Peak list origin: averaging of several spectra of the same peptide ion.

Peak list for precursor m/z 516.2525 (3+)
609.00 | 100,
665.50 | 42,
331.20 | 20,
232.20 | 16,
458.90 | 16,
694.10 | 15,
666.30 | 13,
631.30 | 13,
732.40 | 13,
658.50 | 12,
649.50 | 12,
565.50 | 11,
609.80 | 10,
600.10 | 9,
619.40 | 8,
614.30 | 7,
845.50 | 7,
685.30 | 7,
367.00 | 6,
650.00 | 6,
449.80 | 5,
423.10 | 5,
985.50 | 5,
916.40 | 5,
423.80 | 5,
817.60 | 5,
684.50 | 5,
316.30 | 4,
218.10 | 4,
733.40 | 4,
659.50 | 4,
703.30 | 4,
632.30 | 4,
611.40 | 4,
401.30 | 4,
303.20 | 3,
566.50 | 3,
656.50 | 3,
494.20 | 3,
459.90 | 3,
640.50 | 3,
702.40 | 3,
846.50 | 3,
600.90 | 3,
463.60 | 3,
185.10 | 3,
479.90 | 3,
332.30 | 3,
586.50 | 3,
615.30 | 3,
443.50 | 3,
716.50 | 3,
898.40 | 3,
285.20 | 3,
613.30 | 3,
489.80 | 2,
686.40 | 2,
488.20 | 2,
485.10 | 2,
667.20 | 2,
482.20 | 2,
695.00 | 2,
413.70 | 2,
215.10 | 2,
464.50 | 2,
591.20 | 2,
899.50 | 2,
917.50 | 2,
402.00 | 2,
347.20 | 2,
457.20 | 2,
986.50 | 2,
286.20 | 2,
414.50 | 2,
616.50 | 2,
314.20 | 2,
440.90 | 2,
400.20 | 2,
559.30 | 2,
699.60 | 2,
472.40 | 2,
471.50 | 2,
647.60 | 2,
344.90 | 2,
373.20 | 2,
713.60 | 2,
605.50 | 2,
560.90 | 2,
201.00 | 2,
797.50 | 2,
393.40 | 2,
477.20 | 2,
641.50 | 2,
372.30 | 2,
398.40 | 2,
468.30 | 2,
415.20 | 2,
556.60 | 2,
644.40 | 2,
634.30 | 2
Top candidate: C[+57.0215]GISNVALTHFDGR
Confidence: near certain, 99%
Modified residues: carbamidomethylation on C1
Molecular formula: C65H103N21O21S
Monoisotopic mass: 1545.7358 Da
Bonds covered: 9 of 13
Protein: Ribosomal RNA small subunit methyltransferase F (rsmF, P76273)
Residues: 165-178
Interpreted peaks: 215.10 = y_2-NH3, 218.10 = b_2, 232.20 = y_2, 303.20 = a_3, 331.20 = b_3, 347.20 = y_3, 458.90 = y_8^2 or b_9^2, 494.20 = y_4, 565.50 = y_10^2, 609.00 = y_11^2, 631.30 = y_5 or b_6, 649.50 = b_12-H2O^2, 658.50 = b_12^2, 665.50 = y_12^2, 694.10 = y_13^2, 702.40 = b_7, 732.40 = y_6, 733.40 = y_6 13C, 845.50 = y_7, 846.50 = y_7 13C

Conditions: Sample organism: Escherichia coli. Note that fragmentation was by CID. Expect fragment mass errors of up to 0.5 m/z.